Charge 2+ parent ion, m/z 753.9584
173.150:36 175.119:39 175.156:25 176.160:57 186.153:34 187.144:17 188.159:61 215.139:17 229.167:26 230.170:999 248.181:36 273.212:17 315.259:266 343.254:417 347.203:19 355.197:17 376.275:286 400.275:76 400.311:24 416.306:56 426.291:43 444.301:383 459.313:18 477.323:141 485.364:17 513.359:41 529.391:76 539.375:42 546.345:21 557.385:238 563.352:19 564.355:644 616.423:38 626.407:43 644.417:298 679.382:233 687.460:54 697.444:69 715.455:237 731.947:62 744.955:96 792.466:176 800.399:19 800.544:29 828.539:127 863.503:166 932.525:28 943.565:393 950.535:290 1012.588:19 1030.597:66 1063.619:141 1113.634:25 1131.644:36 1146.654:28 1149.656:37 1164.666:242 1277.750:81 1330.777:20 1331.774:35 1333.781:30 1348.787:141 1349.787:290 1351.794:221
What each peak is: 376.275 -> y1 +K[TMT6plex] | 477.323 -> y2 +T | 564.355 -> y3 +S | 679.382 -> y4 +D | 792.466 -> y5 +L | 863.503 -> y6 +A | 950.535 -> y7 +S | 1063.619 -> y8 +L | 1164.666 -> y9 +T | 343.254 -> b1 +[TMT6plex]-L | 444.301 -> b2 +T | 557.385 -> b3 +L | 644.417 -> b4 +S | 715.455 -> b5 +A | 828.539 -> b6 +L | 943.565 -> b7 +D | 1030.597 -> b8 +S | 1131.644 -> b9 +T | 459.313 -> y2-H2O | 546.345 -> y3-H2O | 932.525 -> y7-H2O | 1146.654 -> y9-H2O | 426.291 -> b2-H2O | 539.375 -> b3-H2O | 626.407 -> b4-H2O | 697.444 -> b5-H2O | 1012.588 -> b8-H2O | 1113.634 -> b9-H2O | 315.259 -> a1 | 416.306 -> a2 | 529.391 -> a3 | 616.423 -> a4 | 687.460 -> a5 | 800.544 -> a6 | 744.955 -> p-H2O(2+) | 187.144 -> internal TL-CO | 215.139 -> internal TL | 230.170 -> whole tag
Likeliest peptide: [TMT6plex]-LTLSALDSTK[TMT6plex] (confident)
Mods: a TMT 6/10/11-plex tag on the N-terminus and a TMT 6/10/11-plex tag on K10
Elemental formula: C61[13C]8H121N13[15N]2O21
Calculated monoisotopic mass: 1505.9071 Da
Error: -3.2 ppm
Matched intensity: 81%
Bonds covered: 9 of 9
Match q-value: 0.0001
Neutral mass: 1505.902 Da

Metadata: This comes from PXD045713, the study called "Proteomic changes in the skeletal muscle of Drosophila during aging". Material from Drosophila melanogaster was analysed. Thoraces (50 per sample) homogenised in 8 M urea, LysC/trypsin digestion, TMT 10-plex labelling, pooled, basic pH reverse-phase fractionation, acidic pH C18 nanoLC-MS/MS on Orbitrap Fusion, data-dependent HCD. Recorded for this sample: run type: fraction series; strain: w1118; material: thorax (skeletal muscle), male; mixed conditions: age 1 week and 8 weeks; fraction: 6. The protease here was trypsin. Precursors were fragmented using HCD; instrument: Orbitrap Fusion.